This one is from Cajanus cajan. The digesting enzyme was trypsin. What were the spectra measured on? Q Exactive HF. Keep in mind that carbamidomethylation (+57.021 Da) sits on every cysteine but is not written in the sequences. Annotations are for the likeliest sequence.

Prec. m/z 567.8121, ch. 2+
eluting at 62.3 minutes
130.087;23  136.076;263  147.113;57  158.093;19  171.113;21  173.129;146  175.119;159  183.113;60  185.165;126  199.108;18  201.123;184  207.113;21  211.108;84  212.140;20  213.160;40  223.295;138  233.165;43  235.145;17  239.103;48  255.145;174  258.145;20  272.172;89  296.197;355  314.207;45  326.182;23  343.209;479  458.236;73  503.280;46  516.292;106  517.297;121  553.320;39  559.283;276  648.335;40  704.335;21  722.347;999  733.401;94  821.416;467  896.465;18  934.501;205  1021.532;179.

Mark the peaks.
y1 +R: 175.119
y2 +P: 272.172
y3 +A: 343.209
y4 +D: 458.236
y5 +T: 559.283
y6 +Y: 722.347
y7 +V: 821.416
y8 +L: 934.501
y9 +S: 1021.532
b2 +LS: 201.123
b3 +L: 314.207
y1-NH3: 158.093
y2-NH3: 255.145
y3-NH3: 326.182
y6-H2O: 704.335
b2-H2O: 183.113
b3-H2O: 296.197
a2: 173.129
internal LV-CO: 185.165
internal LV: 213.160
immonium Y: 136.076

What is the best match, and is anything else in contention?
* LSLVYTDAPR (secure, 99%)